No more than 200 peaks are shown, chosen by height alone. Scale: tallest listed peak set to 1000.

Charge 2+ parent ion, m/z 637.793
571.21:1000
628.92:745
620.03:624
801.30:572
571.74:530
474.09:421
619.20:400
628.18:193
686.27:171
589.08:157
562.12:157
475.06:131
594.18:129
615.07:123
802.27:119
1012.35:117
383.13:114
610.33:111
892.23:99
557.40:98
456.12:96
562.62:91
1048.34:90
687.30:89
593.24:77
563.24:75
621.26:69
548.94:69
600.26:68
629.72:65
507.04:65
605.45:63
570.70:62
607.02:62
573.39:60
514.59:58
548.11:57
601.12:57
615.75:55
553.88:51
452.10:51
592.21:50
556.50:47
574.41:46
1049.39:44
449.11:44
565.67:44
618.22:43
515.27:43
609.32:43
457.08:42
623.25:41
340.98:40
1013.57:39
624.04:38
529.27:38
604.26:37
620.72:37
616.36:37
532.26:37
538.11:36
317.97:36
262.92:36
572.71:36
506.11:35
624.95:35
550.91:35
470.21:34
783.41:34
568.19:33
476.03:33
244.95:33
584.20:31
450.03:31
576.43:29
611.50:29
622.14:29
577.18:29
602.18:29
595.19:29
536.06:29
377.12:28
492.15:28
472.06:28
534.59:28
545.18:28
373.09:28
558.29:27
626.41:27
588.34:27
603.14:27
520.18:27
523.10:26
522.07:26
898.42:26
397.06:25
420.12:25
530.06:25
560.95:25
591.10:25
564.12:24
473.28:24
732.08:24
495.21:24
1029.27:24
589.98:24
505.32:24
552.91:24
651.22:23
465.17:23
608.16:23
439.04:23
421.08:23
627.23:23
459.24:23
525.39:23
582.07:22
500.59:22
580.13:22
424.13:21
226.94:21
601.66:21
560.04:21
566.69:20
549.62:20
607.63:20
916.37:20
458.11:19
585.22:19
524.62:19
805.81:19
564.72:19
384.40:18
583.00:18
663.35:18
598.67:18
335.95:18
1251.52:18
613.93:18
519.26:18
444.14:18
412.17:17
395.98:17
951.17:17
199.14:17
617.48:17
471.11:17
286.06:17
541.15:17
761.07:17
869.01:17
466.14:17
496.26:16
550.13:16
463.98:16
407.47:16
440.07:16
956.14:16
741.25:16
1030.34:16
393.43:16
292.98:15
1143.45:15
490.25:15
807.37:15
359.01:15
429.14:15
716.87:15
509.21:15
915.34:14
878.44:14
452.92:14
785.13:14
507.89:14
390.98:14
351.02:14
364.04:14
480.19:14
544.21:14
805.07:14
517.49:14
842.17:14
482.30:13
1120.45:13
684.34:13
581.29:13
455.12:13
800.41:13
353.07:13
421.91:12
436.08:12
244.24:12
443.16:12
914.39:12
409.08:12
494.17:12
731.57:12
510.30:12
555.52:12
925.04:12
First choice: IIRSSEDPNED (very strong, 99%)
Formula: C51H83N15O23 | Calculated monoisotopic mass: 1273.5786 Da | Explained intensity: 39% | Bonds covered: 9 of 10 | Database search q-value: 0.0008 | Organism: Homo sapiens | Residues the ladder does not order: none
Assignments: y2 at 262.92 | y3 at 377.12 | y4 at 474.09 | y5 at 589.08 | y8 at 892.23 | y9 at 1048.34 | b3 at 383.13 | b4 at 470.21 | b5 at 557.40 | b6 at 686.27 | b7 at 801.30 | b8 at 898.42 | b9 at 1012.35 | b10++ at 571.21 | y2-H2O at 244.95 | y4-H2O at 456.12 | b4-H2O at 452.10 | p-H2O++ at 628.92 | b4-H2O isotope at 452.92 | y4 isotope at 475.06 | b5 isotope at 558.29 | y5 isotope at 589.98 | b6 isotope at 687.30 | b7 isotope at 802.27 | y9 isotope at 1049.39

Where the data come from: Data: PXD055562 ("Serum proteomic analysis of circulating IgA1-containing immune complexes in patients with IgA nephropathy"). Species sampled: Homo sapiens. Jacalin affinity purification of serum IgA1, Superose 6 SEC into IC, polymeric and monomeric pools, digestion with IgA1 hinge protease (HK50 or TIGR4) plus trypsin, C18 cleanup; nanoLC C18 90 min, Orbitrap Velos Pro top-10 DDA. The protease used was trypsin. Spectrometer: LTQ Orbitrap Velos. Low-resolution MS/MS; allow 0.5 m/z on fragment masses.